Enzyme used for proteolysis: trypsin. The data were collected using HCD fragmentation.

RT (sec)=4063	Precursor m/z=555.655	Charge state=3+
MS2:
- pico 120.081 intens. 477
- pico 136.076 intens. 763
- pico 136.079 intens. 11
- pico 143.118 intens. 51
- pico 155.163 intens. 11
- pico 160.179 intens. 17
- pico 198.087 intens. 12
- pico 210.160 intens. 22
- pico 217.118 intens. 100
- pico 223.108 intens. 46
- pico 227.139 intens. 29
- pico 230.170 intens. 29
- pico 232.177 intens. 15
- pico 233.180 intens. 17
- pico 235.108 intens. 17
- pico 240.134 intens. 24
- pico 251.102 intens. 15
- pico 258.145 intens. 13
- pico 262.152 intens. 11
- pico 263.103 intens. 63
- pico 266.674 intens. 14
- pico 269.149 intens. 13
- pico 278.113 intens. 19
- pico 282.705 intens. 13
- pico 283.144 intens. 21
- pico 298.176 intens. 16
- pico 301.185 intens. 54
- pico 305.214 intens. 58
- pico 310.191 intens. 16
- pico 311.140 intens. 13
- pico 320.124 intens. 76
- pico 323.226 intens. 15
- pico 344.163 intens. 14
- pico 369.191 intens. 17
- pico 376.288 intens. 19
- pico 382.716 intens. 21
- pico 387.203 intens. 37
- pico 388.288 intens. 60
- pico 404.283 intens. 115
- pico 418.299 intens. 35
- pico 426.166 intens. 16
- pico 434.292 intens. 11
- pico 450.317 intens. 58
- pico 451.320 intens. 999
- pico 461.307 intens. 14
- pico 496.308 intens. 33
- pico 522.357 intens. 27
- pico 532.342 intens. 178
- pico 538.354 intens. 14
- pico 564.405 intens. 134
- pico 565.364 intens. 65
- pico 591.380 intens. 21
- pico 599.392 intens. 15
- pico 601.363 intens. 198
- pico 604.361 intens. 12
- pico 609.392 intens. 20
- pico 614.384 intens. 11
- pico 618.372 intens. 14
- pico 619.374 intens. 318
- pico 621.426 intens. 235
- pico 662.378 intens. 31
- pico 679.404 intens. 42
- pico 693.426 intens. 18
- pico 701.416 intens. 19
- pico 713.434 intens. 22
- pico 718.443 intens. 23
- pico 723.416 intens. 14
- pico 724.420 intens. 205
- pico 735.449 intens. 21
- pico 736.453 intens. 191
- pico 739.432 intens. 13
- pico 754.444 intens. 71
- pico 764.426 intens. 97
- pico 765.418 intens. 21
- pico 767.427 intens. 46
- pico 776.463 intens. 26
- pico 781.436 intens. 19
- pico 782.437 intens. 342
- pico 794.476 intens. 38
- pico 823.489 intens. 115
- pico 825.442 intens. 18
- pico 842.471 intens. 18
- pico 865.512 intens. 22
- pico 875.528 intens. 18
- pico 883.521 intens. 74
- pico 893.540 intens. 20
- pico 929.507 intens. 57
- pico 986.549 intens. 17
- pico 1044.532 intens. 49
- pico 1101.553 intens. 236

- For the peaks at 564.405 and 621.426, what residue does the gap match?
  Taking the difference yields 57.021, in agreement with glycine (G), residue mass 57.021.

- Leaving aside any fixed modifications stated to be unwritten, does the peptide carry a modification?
  Yes, as follows: a TMTpro tag on the N-terminus and a TMTpro tag on K9.

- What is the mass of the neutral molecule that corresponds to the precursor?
  A neutral mass of 1663.943 Da follows from (m/z − 1.00728) × 3.

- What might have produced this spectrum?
  [+304.2071]-VQSYFDGIK[+304.2071] (prob. 99%)

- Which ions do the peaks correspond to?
  451.320 = y1, 564.405 = y2, 282.705 = y2(2+), 621.426 = y3, 736.453 = y4, 883.521 = y5, 404.283 = b1, 532.342 = b2, 619.374 = b3, 782.437 = b4, 929.507 = b5, 1044.532 = b6, 1101.553 = b7, 434.292 = y1-NH3, 718.443 = y4-H2O, 865.512 = y5-H2O, 601.363 = b3-H2O, 764.426 = b4-H2O, 765.418 = b4-NH3, 376.288 = a1, 591.380 = a3, 754.444 = a4, 223.108 = int. SY-CO, 235.108 = int. FD-CO, 251.102 = int. SY, 263.103 = int. FD, 283.144 = int. YF-CO, 311.140 = int. YF, 320.124 = int. FDG, 426.166 = int. YFD, 120.081 = immonium F, 136.076 = immonium Y, 305.214 = cleaved tag

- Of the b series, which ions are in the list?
  b1, b2, b3, b4, b5, b6 and b7.

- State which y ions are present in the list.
  y1, y2, y3, y4 and y5.